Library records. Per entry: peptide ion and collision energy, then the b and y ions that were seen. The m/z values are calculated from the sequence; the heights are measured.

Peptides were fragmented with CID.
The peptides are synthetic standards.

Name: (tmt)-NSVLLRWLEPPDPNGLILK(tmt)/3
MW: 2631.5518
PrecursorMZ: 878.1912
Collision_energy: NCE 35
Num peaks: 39
344.213 1 b1
376.276 8 y1
431.245 1 b2
456.795 3 b6²⁺
489.360 8 y2
492.326 2 y7²⁺
530.314 2 b3
549.840 2 y8²⁺
602.444 6 y3
606.377 6 b8²⁺
643.398 2 b4
646.892 17 y10²⁺
670.898 38 b9²⁺
711.414 1 y11²⁺
715.528 3 y4
719.424 6 b10²⁺
756.482 4 b5
767.956 2 y12²⁺
772.549 7 y5
825.464 100 b12²⁺
860.995 9 y13²⁺
912.583 2 b6
931.012 3 b14²⁺
939.046 1 y14²⁺
959.523 3 b15²⁺
983.645 60 y7
995.588 1 y15²⁺
1016.065 5 b16²⁺
1052.130 1 y16²⁺
1072.607 6 b17²⁺
1098.672 2 y8
1101.664 1 y17²⁺
1129.149 4 b18²⁺
1145.180 2 y18²⁺
1195.725 2 y9
1211.746 3 b8
1292.778 13 y10
1340.789 18 b9
1649.921 3 b12

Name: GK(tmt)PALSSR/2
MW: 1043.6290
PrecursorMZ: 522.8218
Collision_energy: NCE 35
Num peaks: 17
175.119 19 y1
262.151 4 y2
267.156 2 y5²⁺
292.192 2 b4²⁺
349.183 11 y3
392.250 7 b6²⁺
415.287 100 b2
435.766 9 b7²⁺
462.267 10 y4
494.311 14 y7²⁺
512.339 15 b3
533.304 2 y5
583.377 19 b4
630.357 59 y6
696.461 32 b5
783.493 15 b6
870.525 21 b7

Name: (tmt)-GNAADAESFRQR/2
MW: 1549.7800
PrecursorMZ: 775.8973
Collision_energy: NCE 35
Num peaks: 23
287.192 1 b1
303.178 2 y2
401.235 4 b2
447.233 2 y7²⁺
472.272 5 b3
543.309 6 b4
606.347 2 y4
624.812 6 b10²⁺
632.805 6 y11²⁺
658.336 100 b5
688.841 11 b11²⁺
693.379 13 y5
729.373 8 b6
822.422 2 y6
858.415 20 b7
893.459 63 y7
945.448 2 b8
1008.486 2 y8
1079.523 3 y9
1092.516 2 b9
1150.560 1 y10
1248.617 3 b10
1376.676 4 b11

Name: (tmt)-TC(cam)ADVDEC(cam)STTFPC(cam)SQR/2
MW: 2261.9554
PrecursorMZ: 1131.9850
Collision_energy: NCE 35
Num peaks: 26
390.210 2 y3
491.249 9 b2
562.286 10 b3
647.293 40 y5
677.313 70 b4
776.381 13 b5
794.361 18 y6
886.864 3 y15²⁺
891.408 100 b6
895.409 14 y7
996.457 12 y8
1020.451 28 b7
1083.489 25 y9
1180.481 6 b8
1243.519 22 y10
1267.513 5 b9
1368.561 6 b10
1372.562 96 y11
1469.609 10 b11
1487.589 22 y12
1586.657 47 y13
1616.677 11 b12
1701.684 11 y14
1772.721 5 y15
1932.752 5 y16
1960.792 1 b15

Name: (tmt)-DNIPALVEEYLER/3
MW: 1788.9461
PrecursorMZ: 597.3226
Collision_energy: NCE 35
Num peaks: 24
175.119 2 y1
304.162 69 y2
345.197 5 b1
355.179 4 y5²⁺
417.246 31 y3
419.701 13 y6²⁺
459.240 4 b2
469.235 62 y7²⁺
525.777 29 y8²⁺
561.295 40 y9²⁺
572.324 60 b3
580.309 100 y4
609.822 18 y10²⁺
666.364 4 y11²⁺
669.377 5 b4
709.352 62 y5
723.385 5 y12²⁺
740.414 40 b5
838.394 91 y6
853.498 58 b6
937.463 22 y7
952.567 22 b7
1081.609 4 b8
1210.652 4 b9

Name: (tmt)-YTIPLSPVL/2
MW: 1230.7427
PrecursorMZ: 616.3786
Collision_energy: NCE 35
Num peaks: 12
231.170 1 y2
328.223 42 y3
393.234 1 b1
415.255 11 y4
494.281 12 b2
528.339 4 y5
607.365 100 b3
625.392 27 y6
738.476 1 y7
817.502 14 b5
904.534 79 b6
1100.655 2 b8

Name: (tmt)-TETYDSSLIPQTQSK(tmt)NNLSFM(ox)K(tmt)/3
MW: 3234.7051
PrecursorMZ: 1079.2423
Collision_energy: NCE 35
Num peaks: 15
460.260 5 b2
757.412 5 y4
839.398 45 b5
999.048 100 y13²⁺
1013.462 10 b7
1055.590 5 y14²⁺
1098.582 5 y7
1112.132 5 y15²⁺
1126.547 25 b8
1183.616 5 b17²⁺
1199.164 40 y17²⁺
1239.631 70 b9
1256.678 5 y18²⁺
1357.208 10 b20²⁺
1542.871 5 y9

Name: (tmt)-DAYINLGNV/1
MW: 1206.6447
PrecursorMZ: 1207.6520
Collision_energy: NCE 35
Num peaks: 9
345.197 6 b1
416.234 14 b2
579.298 53 b3
692.382 62 b4
806.425 89 b5
863.462 1 y8
919.509 100 b6
976.530 44 b7
1090.573 66 b8

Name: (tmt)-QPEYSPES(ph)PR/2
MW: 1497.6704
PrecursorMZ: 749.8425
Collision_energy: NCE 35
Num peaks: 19
272.172 100 y2
358.229 73 b1
376.652 14 y6²⁺
439.170 11 y3
455.282 2 b2
458.184 2 y7²⁺
522.705 3 y8²⁺
568.213 4 y4
571.232 2 y9²⁺
584.324 34 b3
665.265 37 y5
834.419 47 b5
915.361 13 y7
931.472 6 b6
1044.403 27 y8
1060.515 21 b7
1141.456 59 y9
1227.513 9 b8
1324.566 5 b9

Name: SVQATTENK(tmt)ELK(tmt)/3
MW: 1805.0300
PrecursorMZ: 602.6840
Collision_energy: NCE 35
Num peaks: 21
187.108 6 b2
315.166 19 b3
376.276 100 y1
386.203 17 b4
487.251 23 b5
488.334 32 y4²⁺
489.360 96 y2
545.355 47 y5²⁺
588.299 47 b6
594.825 98 b9²⁺
609.877 51 y6²⁺
618.402 66 y3
659.346 96 b10²⁺
660.400 89 y7²⁺
710.924 79 y8²⁺
715.888 66 b11²⁺
717.341 26 b7
746.443 60 y9²⁺
810.472 62 y10²⁺
831.384 8 b8
975.660 2 y4

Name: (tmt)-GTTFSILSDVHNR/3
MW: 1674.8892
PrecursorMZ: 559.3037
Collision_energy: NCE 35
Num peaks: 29
175.119 4 y1
213.614 5 y3²⁺
263.148 11 y4²⁺
289.162 14 y2
320.662 5 y5²⁺
364.178 20 y6²⁺
388.239 2 b2
420.720 29 y7²⁺
426.221 37 y3
477.262 11 y8²⁺
489.287 12 b3
520.778 11 y9²⁺
525.289 27 y4
594.312 2 y10²⁺
636.355 17 b4
640.316 45 y5
644.836 2 y11²⁺
694.375 57 b11²⁺
695.360 12 y12²⁺
723.387 45 b5
727.348 100 y6
751.396 10 b12²⁺
836.472 74 b6
840.432 40 y7
949.556 7 b7
953.516 3 y8
1036.588 2 b8
1151.615 7 b9
1250.683 3 b10

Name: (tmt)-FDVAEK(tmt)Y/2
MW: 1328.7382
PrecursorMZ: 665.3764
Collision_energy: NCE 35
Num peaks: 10
377.239 12 b1
492.266 100 b2
539.339 39 y2
574.839 76 b6²⁺
591.334 25 b3
668.382 2 y3
739.419 31 y4
791.414 29 b5
838.487 70 y5
953.514 26 y6

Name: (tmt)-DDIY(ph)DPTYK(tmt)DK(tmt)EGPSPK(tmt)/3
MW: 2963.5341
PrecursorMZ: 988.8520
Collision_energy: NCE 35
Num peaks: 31
345.197 4 b1
376.276 3 y1
460.224 7 b2
473.328 7 y2
560.361 1 y3
573.308 2 b3
600.871 17 y7²⁺
657.413 5 y4
658.385 3 y8²⁺
714.435 11 y5
816.338 3 b4
825.397 4 b9²⁺
837.014 6 y9²⁺
843.477 4 y6
882.910 10 b10²⁺
918.545 7 y10²⁺
931.365 49 b5
969.069 2 y11²⁺
1017.596 100 y12²⁺
1028.417 1 b6
1061.539 2 b11²⁺
1126.061 11 b12²⁺
1154.571 3 b13²⁺
1196.624 2 y14²⁺
1200.735 12 y7
1246.614 1 b15²⁺
1253.166 10 y15²⁺
1292.529 1 b8
1310.679 10 y16²⁺
1315.762 1 y8
1764.813 2 b10

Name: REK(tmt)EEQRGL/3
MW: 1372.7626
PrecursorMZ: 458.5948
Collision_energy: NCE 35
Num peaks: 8
322.208 11 b3²⁺
386.729 78 b4²⁺
451.251 100 b5²⁺
473.283 50 y4
515.280 33 b6²⁺
544.817 28 y7²⁺
602.326 28 y5
609.338 89 y8²⁺